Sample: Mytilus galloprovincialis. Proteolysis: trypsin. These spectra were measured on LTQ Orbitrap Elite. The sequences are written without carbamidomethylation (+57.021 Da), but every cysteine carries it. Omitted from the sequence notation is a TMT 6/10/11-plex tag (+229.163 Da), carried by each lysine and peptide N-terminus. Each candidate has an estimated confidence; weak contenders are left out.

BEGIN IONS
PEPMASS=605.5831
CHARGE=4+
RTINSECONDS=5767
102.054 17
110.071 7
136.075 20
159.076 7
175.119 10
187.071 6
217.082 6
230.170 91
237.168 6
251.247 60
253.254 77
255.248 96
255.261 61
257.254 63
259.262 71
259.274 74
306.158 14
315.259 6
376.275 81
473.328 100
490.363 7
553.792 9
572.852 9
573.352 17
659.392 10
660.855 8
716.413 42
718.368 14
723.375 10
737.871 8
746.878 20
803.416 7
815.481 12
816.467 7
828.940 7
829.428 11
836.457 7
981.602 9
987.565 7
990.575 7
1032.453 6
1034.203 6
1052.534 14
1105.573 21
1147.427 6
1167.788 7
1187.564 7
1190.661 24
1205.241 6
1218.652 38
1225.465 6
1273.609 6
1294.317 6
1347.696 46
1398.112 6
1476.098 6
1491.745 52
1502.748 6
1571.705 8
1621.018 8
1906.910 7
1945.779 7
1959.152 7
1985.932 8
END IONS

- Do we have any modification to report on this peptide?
  No, none.

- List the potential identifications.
  1. GKDECGIESGIVGGEPK	99%

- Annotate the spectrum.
  473.328 y2, 230.170 tag ion, 376.275 y1, 1491.745 b10, 1347.696 b8, 716.413 y5, 1218.652 b7, 1190.661 a7, 1105.573 b6, 102.054 imm E, 815.481 y6, 659.392 y4, 737.871 b10-17(2+), 237.168 y2(2+)

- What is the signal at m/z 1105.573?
  The ion b6 accounts for m/z 1105.573: the first 6 residues (GKDECG), charge 1+.